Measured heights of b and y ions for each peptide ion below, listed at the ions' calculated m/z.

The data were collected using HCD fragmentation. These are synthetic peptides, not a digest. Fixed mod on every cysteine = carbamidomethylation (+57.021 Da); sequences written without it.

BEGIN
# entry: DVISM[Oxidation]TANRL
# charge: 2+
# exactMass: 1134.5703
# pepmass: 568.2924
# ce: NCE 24
#Mass	I	label
132.102	20	y1
215.103	460	b2
288.203	30	y2
328.187	240	b3
361.187	40	y6 2+
402.246	70	y3
404.703	120	y7 2+
415.219	80	b4
461.245	540	y8 2+
473.283	120	y4
502.745	130	b9 2+
510.779	20	y9 2+
562.254	30	b5
574.331	260	y5
663.302	30	b6
721.366	200	y6
734.339	20	b7
808.398	1000	y7
921.482	350	y8
1004.483	20	b9
END

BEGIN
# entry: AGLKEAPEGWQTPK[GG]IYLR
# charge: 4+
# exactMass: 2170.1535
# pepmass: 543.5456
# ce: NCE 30
#Mass	I	label
129.066	50	b2
175.119	120	y1
242.150	30	b3
285.666	30	b6 2+
288.203	90	y2
334.192	110	b7 2+
370.245	40	b4
398.714	20	b8 2+
403.748	30	y5 2+
451.266	400	y3
452.274	940	y6 2+
499.287	170	b5
502.798	160	y7 2+
520.264	40	b10 2+
534.619	40	y12 3+
564.350	340	y4
566.827	30	y8 2+
570.325	1000	b6
634.817	40	b12 2+
659.867	50	y9 2+
667.377	30	b7
683.344	30	b13 2+
688.378	70	y10 2+
752.899	20	y11 2+
796.420	70	b8
801.425	90	y12 2+
806.488	90	y5
853.441	120	b9
903.541	640	y6
1004.589	260	y7
1039.521	40	b10
1132.647	60	y8
END

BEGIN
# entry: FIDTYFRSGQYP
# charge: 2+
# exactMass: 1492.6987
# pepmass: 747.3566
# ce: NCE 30
#Mass	I	label
261.160	300	b2
376.187	230	b3
477.234	120	b4
640.298	30	b5
707.347	570	y6
854.416	1000	y7
1017.479	420	y8
1118.526	310	y9
1233.553	920	y10
1346.638	30	y11
END

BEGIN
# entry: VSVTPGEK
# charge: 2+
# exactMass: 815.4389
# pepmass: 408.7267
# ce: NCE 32
#Mass	I	label
147.113	110	y1
187.108	180	b2
276.155	60	y2
333.177	80	y3
430.230	1000	y4
531.277	260	y5
630.346	160	y6
717.378	450	y7
END